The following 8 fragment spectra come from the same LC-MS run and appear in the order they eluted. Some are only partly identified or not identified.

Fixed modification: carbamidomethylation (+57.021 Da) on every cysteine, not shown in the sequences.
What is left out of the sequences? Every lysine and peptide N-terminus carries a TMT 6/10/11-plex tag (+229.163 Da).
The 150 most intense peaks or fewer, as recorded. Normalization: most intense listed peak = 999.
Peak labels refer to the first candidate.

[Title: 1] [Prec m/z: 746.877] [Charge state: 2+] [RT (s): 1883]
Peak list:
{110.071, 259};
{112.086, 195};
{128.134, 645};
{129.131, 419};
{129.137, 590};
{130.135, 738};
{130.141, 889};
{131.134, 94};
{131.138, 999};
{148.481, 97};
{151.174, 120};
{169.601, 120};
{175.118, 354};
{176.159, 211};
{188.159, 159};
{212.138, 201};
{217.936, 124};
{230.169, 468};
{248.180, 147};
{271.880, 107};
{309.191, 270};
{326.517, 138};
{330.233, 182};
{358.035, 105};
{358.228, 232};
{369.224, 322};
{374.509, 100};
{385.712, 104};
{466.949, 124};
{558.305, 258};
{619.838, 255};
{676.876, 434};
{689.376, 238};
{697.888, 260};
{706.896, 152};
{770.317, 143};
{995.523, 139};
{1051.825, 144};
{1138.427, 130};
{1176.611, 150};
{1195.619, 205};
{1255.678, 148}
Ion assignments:
175.118 → y1
369.224 → y3
358.228 → b1
558.305 → b3
330.233 → a1
697.888 → precursor-H3PO4²⁺
112.086 → imm(R-NH3)
230.169 → intact tag
128.134 → reporter
129.131 → reporter
129.137 → reporter
130.135 → reporter
130.141 → reporter
131.134 → reporter
131.138 → reporter
Leading candidate: QAEATRAS[+79.9663]PPR (0.75) or QAEAT[+79.9663]RASPPR (0.15)

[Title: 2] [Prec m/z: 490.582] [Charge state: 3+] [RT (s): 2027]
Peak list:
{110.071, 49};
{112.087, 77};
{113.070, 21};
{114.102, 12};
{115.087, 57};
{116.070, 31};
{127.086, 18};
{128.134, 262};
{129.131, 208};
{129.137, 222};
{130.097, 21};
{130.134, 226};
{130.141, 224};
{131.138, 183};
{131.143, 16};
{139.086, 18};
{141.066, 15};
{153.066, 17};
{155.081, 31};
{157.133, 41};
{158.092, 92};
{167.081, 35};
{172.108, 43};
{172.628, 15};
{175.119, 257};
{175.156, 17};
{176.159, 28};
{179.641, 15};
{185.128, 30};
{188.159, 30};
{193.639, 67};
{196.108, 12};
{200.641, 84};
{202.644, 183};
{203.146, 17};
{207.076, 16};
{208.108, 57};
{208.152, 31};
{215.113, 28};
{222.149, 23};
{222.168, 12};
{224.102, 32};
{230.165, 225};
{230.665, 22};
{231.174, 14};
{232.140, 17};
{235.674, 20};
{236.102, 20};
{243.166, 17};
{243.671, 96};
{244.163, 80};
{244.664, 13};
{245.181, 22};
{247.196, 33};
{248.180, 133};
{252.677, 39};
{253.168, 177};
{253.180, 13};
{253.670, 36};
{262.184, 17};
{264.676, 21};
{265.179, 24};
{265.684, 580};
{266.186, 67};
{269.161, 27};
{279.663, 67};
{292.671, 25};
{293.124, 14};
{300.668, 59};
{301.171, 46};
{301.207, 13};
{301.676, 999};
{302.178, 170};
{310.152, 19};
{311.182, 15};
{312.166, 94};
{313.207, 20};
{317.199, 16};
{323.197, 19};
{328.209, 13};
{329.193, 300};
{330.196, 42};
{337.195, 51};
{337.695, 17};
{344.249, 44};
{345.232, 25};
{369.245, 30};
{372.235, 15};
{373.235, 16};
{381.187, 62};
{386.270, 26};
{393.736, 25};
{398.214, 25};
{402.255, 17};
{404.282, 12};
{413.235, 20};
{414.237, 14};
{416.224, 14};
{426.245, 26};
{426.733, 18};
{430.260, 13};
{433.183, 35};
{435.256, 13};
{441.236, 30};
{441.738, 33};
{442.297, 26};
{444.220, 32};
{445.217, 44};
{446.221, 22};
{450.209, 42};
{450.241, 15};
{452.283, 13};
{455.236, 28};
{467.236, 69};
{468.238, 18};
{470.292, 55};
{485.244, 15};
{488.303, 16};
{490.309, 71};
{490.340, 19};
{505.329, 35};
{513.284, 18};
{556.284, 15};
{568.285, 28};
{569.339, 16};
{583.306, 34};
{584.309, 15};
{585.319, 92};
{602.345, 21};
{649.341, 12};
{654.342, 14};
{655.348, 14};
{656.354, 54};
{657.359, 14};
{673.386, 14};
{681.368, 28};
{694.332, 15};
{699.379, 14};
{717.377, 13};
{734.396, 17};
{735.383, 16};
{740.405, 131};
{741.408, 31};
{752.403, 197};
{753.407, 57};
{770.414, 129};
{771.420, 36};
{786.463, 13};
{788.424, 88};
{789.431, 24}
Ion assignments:
175.119 → y1
232.140 → y2
329.193 → y3
386.270 → b1
193.639 → b1²⁺
244.163 → b2²⁺
602.345 → b3
301.676 → b3²⁺
673.386 → b4
337.195 → b4²⁺
786.463 → b5
393.736 → b5²⁺
158.092 → y1-NH3
215.113 → y2-NH3
311.182 → y3-H2O
312.166 → y3-NH3
398.214 → y4-H3PO4
485.244 → y5-H3PO4
699.379 → y7-H3PO4
770.414 → y8-H3PO4
470.292 → b2-NH3
585.319 → b3-NH3
292.671 → b3-H2O²⁺
656.354 → b4-NH3
435.256 → b6-H2O²⁺
112.087 → imm(R-NH3)
128.134 → reporter
129.131 → reporter
129.137 → reporter
130.134 → reporter
130.141 → reporter
131.138 → reporter
131.143 → reporter
244.664 → b2²⁺ 13C
302.178 → b3²⁺ 13C
330.196 → y3 13C
337.695 → b4²⁺ 13C
657.359 → b4-NH3 13C
771.420 → y8-H3PO4 13C
Leading candidate: RTDALTSS[+79.9663]PGR (0.80) or RTDALTS[+79.9663]SPGR (0.15) or RTDALT[+79.9663]SSPGR (0.05)

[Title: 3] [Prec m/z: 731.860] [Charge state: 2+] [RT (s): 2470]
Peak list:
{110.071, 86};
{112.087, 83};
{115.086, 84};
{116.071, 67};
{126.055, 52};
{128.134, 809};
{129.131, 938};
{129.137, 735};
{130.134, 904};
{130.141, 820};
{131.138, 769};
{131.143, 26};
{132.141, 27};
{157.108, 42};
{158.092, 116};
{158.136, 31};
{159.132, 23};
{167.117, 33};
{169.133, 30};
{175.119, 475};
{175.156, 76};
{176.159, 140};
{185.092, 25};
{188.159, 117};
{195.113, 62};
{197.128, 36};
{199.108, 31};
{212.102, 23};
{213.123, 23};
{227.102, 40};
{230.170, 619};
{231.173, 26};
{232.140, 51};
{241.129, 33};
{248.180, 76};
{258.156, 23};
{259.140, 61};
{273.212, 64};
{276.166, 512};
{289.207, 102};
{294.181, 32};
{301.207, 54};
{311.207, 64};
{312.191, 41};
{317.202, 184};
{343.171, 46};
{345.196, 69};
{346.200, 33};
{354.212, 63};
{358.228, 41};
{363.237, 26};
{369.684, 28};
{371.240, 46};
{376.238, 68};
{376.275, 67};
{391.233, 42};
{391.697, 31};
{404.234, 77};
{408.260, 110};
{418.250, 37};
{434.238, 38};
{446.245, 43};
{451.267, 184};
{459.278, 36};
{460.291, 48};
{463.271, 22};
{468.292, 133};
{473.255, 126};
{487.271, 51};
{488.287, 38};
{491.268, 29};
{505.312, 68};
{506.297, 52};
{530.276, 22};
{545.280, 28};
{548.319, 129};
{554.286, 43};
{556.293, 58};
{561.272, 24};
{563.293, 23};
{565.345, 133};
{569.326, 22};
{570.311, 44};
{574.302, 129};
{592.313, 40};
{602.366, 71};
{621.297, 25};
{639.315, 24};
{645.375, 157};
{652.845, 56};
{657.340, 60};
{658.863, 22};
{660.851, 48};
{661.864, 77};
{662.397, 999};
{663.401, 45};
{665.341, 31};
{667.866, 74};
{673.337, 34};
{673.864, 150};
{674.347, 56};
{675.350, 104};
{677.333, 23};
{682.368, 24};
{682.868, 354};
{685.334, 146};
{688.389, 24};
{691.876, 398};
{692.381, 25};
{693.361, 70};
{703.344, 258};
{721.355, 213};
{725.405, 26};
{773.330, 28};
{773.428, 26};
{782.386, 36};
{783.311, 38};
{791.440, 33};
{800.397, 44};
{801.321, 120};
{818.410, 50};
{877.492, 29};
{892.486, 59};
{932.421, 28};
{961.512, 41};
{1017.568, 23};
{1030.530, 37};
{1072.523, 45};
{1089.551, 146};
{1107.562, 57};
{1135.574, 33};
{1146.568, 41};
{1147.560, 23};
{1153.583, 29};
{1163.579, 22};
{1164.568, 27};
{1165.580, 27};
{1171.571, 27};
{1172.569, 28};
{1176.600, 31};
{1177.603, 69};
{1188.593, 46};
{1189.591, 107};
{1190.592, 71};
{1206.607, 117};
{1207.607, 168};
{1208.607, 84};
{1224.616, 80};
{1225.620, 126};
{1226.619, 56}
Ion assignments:
175.119 → y1
371.240 → y3
468.292 → y4
565.345 → y5
662.397 → y6
791.440 → y7
892.486 → y8
317.202 → b1
404.234 → b2
801.321 → b5
157.108 → y1-H2O
158.092 → y1-NH3
354.212 → y3-NH3
451.267 → y4-NH3
548.319 → y5-NH3
645.375 → y6-NH3
773.428 → y7-H2O
961.512 → y9-H3PO4
473.255 → b3-H3PO4
574.302 → b4-H3PO4
703.344 → b5-H3PO4
783.311 → b5-H2O
800.397 → b6-H3PO4
289.207 → a1
376.238 → a2
773.330 → a5
682.868 → precursor-H3PO4²⁺
294.181 → int(PPV)
391.233 → int(PPPV)
488.287 → int(PPPPV)
112.087 → imm(R-NH3)
230.170 → intact tag
128.134 → reporter
129.131 → reporter
129.137 → reporter
130.134 → reporter
130.141 → reporter
131.138 → reporter
131.143 → reporter
132.141 → reporter 13C
231.173 → intact tag 13C
663.401 → y6 13C
Leading candidate: SSS[+79.9663]TEPPPPVR (0.98)
Modifications: phosphorylation on S3 | Calculated mass: 1461.7068 Da | Intensity explained: 60%

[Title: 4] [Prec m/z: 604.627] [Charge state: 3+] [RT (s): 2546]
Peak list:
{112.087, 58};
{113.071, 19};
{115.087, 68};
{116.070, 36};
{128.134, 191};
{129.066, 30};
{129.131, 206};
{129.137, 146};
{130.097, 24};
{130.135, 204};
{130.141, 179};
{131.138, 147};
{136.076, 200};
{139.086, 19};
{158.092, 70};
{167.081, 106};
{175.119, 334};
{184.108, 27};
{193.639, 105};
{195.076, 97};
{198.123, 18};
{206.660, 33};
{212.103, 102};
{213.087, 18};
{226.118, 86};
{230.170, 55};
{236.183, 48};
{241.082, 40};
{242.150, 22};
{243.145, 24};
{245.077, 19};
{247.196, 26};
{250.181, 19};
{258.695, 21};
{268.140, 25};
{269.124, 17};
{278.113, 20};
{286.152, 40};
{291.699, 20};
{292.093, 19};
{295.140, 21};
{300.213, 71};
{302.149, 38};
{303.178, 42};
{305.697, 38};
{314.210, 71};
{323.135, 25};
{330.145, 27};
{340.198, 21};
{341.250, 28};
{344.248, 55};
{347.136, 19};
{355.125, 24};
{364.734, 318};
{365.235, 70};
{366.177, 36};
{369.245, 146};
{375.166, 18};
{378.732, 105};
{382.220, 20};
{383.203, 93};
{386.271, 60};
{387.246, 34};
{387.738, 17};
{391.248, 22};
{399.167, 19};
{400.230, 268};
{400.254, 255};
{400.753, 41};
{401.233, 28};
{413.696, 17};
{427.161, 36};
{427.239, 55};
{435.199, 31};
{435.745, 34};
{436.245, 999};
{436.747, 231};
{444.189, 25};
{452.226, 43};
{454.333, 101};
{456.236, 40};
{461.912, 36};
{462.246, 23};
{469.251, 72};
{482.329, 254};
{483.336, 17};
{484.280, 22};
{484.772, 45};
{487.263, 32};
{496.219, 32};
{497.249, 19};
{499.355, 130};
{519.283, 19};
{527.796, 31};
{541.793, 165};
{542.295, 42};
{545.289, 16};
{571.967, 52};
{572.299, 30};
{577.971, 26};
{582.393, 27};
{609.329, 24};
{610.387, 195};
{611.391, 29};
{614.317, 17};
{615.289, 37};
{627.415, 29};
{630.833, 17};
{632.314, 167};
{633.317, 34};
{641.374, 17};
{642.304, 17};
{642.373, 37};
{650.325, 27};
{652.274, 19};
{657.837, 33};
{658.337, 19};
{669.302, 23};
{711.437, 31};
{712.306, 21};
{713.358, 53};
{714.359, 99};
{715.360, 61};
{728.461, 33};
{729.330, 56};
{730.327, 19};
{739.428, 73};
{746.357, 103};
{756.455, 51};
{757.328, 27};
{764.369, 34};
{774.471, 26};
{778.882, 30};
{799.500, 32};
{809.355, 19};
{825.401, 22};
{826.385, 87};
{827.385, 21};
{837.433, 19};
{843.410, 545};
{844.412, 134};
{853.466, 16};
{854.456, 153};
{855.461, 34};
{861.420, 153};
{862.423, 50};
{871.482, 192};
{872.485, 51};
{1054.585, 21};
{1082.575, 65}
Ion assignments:
175.119 → y1
303.178 → y2
400.230 → y3
386.271 → b1
193.639 → b1²⁺
499.355 → b2
250.181 → b2²⁺
627.415 → b3
314.210 → b3²⁺
756.455 → b4
378.732 → b4²⁺
871.482 → b5
436.245 → b5²⁺
484.772 → b6²⁺
1082.575 → b7
541.793 → b7²⁺
158.092 → y1-NH3
286.152 → y2-NH3
382.220 → y3-H2O
383.203 → y3-NH3
469.251 → y4-H3PO4
632.314 → y5-H3PO4
746.357 → y6-H3PO4
843.410 → y7-H3PO4
482.329 → b2-NH3
610.387 → b3-NH3
305.697 → b3-NH3²⁺
739.428 → b4-NH3
853.466 → b5-H2O
854.456 → b5-NH3
427.239 → b5-H2O²⁺
614.317 → b8-H2O²⁺
657.837 → b9-H3PO4²⁺
728.461 → a4
1054.585 → a7
571.967 → precursor-H3PO4³⁺
184.108 → int(PN-CO)
198.123 → int(PQ-CO)
212.103 → int(PN)
213.087 → int(DP)
226.118 → int(PQ)
242.150 → int(LQ)
245.077 → int(ED)
278.113 → int(NY)
375.166 → int(PNY)
112.087 → imm(R-NH3)
136.076 → imm(Y)
230.170 → intact tag
128.134 → reporter
129.131 → reporter
129.137 → reporter
130.135 → reporter
130.141 → reporter
131.138 → reporter
401.233 → y3 13C
436.747 → b5²⁺ 13C
483.336 → b2-NH3 13C
542.295 → b7²⁺ 13C
572.299 → precursor-H3PO4³⁺ 13C
611.391 → b3-NH3 13C
633.317 → y5-H3PO4 13C
658.337 → b9-H3PO4²⁺ 13C
844.412 → y7-H3PO4 13C
855.461 → b5-NH3 13C
872.485 → b5 13C
Leading candidate: RLQEDPNYS[+79.9663]PQR (0.99)
Modifications: phosphorylation on S9 | Calculated mass: 1810.8566 Da | Intensity explained: 66%

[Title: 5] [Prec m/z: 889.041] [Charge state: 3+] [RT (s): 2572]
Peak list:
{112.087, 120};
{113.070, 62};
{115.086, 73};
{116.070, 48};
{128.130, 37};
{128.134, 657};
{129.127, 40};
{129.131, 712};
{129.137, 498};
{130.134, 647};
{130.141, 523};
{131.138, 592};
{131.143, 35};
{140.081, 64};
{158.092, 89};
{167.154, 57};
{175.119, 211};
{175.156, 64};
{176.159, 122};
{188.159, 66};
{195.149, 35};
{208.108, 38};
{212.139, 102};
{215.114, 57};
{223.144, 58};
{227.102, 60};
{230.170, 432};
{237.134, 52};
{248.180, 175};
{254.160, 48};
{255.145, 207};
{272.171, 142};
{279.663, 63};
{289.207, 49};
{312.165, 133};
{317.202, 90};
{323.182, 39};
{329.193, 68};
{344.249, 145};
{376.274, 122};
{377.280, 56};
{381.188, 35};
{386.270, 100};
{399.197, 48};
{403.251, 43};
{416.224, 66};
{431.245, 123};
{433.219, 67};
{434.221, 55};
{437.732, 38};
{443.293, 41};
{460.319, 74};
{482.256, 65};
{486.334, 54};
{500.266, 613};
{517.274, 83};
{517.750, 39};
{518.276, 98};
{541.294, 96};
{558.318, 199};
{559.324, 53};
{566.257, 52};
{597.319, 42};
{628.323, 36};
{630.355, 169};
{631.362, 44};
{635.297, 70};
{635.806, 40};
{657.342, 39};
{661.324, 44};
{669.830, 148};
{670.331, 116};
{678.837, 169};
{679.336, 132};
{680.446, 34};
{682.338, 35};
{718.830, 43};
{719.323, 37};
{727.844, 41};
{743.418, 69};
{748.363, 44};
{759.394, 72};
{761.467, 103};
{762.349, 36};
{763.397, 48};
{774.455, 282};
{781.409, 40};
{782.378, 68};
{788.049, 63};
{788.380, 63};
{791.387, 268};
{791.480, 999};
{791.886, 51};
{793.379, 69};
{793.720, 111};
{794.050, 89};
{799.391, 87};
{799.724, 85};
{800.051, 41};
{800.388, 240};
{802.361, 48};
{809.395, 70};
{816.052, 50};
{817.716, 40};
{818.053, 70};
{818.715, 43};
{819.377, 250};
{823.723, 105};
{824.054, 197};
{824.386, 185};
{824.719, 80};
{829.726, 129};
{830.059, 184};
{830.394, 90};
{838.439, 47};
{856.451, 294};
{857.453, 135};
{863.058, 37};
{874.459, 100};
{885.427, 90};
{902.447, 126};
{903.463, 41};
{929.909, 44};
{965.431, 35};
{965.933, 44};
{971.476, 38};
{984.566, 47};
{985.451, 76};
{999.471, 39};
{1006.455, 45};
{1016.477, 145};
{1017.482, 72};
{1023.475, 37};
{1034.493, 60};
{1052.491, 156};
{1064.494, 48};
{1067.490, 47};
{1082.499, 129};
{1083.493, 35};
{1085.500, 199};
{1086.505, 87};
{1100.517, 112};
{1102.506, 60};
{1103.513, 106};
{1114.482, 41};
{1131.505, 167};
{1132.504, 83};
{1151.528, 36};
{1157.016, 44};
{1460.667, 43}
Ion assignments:
175.119 → y1
272.171 → y2
329.193 → y3
416.224 → y4
517.274 → y5
630.355 → y6
759.394 → y7
856.451 → y8
1016.477 → y9
386.270 → b1
443.293 → b2
558.318 → b3
279.663 → b3²⁺
323.182 → b4²⁺
902.447 → b6
158.092 → y1-NH3
254.160 → y2-H2O
255.145 → y2-NH3
312.165 → y3-NH3
399.197 → y4-NH3
838.439 → y8-H2O
1085.500 → y10-H3PO4
669.830 → y12-H3PO4²⁺
541.294 → b3-NH3
628.323 → b4-NH3
885.427 → b6-NH3
1131.505 → b8-H3PO4
566.257 → b8-H3PO4²⁺
874.459 → a6
112.087 → imm(R-NH3)
230.170 → intact tag
128.130 → reporter
128.134 → reporter
129.127 → reporter
129.131 → reporter
129.137 → reporter
130.134 → reporter
130.141 → reporter
131.138 → reporter
131.143 → reporter
559.324 → b3 13C
631.362 → y6 13C
670.331 → y12-H3PO4²⁺ 13C
857.453 → y8 13C
1017.482 → y9 13C
1086.505 → y10-H3PO4 13C
1132.504 → b8-H3PO4 13C
Leading candidate: RGDSQECS[+79.9663]PRS[+79.9663]CPELTSGPR (0.99)
Modifications: phosphorylation on S8 and phosphorylation on S11 | Calculated mass: 2664.1026 Da | Intensity explained: 46%

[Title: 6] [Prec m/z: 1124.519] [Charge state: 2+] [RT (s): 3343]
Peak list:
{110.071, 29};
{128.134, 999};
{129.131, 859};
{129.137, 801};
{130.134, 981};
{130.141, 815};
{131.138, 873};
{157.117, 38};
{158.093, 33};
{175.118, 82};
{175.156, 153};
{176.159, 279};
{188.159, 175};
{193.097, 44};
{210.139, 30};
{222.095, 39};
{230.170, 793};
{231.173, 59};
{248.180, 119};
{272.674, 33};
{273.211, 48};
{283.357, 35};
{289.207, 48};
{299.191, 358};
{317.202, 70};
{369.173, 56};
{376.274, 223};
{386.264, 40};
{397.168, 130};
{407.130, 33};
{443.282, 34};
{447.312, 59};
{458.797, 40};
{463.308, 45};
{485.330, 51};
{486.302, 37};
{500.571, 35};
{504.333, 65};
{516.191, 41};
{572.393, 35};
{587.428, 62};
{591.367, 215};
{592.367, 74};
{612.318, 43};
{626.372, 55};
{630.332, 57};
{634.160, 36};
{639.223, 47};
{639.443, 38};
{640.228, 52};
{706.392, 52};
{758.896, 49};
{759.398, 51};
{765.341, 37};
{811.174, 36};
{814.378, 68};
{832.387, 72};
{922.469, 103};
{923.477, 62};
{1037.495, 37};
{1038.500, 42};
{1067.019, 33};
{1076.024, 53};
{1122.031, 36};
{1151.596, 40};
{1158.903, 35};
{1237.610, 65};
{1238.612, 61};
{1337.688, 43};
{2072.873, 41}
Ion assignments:
376.274 → y1
447.312 → y2
504.333 → y3
591.367 → y4
706.392 → y5
922.469 → y7
1037.495 → y8
1237.610 → y10
397.168 → b1
612.318 → b4-H3PO4
814.378 → b6-H3PO4
369.173 → a1
516.191 → int(PTDSD)
230.170 → intact tag
128.134 → reporter
129.131 → reporter
129.137 → reporter
130.134 → reporter
130.141 → reporter
131.138 → reporter
231.173 → intact tag 13C
592.367 → y4 13C
923.477 → y7 13C
1038.500 → y8 13C
1238.612 → y10 13C
Leading candidate: S[+79.9663]PTDSDVSLDSEDSGAK (0.85) or SPTDS[+79.9663]DVSLDSEDSGAK (0.10)
Modifications: phosphorylation on S1 | Calculated mass: 2247.0197 Da | Intensity explained: 73%

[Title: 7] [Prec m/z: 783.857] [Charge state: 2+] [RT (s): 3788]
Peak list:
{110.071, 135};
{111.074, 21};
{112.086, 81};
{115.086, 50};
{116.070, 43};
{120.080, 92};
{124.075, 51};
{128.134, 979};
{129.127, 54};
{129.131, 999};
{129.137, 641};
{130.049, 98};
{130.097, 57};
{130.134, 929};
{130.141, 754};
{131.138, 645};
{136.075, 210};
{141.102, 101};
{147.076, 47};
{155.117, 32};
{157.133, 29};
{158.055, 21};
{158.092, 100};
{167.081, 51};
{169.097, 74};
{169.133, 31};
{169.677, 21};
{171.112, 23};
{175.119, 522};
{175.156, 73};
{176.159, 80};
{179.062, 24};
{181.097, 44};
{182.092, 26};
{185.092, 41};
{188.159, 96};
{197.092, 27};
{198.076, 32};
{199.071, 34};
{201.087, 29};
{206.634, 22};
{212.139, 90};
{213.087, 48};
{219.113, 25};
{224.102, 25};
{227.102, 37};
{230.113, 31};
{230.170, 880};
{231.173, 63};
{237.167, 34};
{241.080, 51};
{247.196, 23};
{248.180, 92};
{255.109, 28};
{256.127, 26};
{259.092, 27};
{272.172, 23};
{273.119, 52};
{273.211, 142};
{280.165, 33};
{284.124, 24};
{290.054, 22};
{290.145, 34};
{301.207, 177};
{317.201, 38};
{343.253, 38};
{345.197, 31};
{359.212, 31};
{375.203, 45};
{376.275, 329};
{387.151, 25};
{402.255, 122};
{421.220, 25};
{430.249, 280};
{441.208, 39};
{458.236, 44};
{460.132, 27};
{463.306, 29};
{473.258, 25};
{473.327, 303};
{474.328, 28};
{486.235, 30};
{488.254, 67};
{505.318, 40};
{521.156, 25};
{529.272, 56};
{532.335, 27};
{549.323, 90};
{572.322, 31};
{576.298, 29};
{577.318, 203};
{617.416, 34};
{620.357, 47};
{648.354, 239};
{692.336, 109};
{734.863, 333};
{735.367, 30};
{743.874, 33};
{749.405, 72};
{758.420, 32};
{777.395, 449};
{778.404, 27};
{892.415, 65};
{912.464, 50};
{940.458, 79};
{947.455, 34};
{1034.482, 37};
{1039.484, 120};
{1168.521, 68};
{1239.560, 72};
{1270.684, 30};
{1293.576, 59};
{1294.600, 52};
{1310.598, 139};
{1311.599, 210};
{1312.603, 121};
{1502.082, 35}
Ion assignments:
175.119 → y1
290.145 → y2
301.207 → b1
430.249 → b2
577.318 → b3
648.354 → b4
777.395 → b5
940.458 → b6
158.092 → y1-NH3
273.119 → y2-NH3
458.236 → y4-H3PO4
529.272 → y5-H3PO4
692.336 → y6-H3PO4
892.415 → y8-H3PO4
1039.484 → y9-H3PO4
1168.521 → y10-H3PO4
273.211 → a1
402.255 → a2
549.323 → a3
620.357 → a4
749.405 → a5
912.464 → a6
734.863 → precursor-H3PO4²⁺
201.087 → int(AE)
219.113 → int(FA)
112.086 → imm(R-NH3)
120.080 → imm(F)
136.075 → imm(Y)
230.170 → intact tag
128.134 → reporter
129.127 → reporter
129.131 → reporter
129.137 → reporter
130.134 → reporter
130.141 → reporter
131.138 → reporter
231.173 → intact tag 13C
735.367 → precursor-H3PO4²⁺ 13C
778.404 → b5 13C
Leading candidate: AEFAEYAS[+79.9663]VDR (0.99)
Modifications: phosphorylation on S8 | Calculated mass: 1565.6966 Da | Intensity explained: 70%

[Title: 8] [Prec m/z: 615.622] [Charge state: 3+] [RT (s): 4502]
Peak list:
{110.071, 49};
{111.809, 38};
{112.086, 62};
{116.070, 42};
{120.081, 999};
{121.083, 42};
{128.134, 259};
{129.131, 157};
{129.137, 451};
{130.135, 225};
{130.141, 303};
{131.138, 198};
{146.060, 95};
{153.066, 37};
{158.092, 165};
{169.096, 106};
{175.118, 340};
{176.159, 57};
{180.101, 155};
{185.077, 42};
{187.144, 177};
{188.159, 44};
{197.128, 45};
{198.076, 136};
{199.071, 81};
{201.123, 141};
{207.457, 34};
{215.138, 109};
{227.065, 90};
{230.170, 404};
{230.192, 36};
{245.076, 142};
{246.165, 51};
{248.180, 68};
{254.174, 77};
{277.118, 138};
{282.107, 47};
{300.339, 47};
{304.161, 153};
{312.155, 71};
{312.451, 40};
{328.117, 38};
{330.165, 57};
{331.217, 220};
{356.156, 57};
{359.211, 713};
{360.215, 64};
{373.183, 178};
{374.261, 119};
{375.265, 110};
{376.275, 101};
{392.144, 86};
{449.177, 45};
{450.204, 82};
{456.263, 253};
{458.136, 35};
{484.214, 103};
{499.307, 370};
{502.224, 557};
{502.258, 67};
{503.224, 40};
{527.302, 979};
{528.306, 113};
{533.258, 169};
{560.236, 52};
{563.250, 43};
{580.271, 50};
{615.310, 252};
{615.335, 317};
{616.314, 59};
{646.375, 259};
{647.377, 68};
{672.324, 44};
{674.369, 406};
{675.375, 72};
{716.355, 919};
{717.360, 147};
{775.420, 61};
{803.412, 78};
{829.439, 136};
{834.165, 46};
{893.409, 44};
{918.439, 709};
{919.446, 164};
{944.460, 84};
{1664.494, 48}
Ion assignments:
175.118 → y1
304.161 → y2
359.211 → b1
456.263 → b2
527.302 → b3
674.369 → b4
803.412 → b5
918.439 → b6
158.092 → y1-NH3
373.183 → y3-H3PO4
502.224 → y4-H3PO4
716.355 → y6-H3PO4
829.439 → y7-H3PO4
944.460 → y8-H3PO4
331.217 → a1
499.307 → a3
646.375 → a4
775.420 → a5
169.096 → int(PA)
187.144 → int(IT-CO)
197.128 → int(IT-H2O)
215.138 → int(IT)
227.065 → int(ED-H2O)
245.076 → int(ED)
277.118 → int(FE)
312.155 → int(DIT-H2O)
330.165 → int(DIT)
392.144 → int(FED)
560.236 → int(PAFED)
112.086 → imm(R-NH3)
120.081 → imm(F)
230.170 → intact tag
128.134 → reporter
129.131 → reporter
129.137 → reporter
130.135 → reporter
130.141 → reporter
131.138 → reporter
121.083 → imm(F) 13C
360.215 → b1 13C
503.224 → y4-H3PO4 13C
528.306 → b3 13C
647.377 → a4 13C
675.375 → b4 13C
717.360 → y6-H3PO4 13C
919.446 → b6 13C
Leading candidate: EPAFEDITLES[+79.9663]ER (0.99)
Modifications: phosphorylation on S11 | Calculated mass: 1843.8444 Da | Intensity explained: 78%

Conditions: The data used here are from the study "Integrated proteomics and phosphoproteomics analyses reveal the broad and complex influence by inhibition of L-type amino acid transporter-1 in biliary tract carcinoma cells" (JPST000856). The sample originates from Homo sapiens. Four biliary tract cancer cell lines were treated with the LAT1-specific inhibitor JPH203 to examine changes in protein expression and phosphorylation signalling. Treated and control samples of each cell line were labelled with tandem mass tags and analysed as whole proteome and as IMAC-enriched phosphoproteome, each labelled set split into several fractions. Recorded for this sample: strain: KKU-213; material: biliary tract cancer cells; extract: IMAC phosphopeptide enrichment. The proteins underwent trypsin digestion. Mass spectrometer: Q Exactive.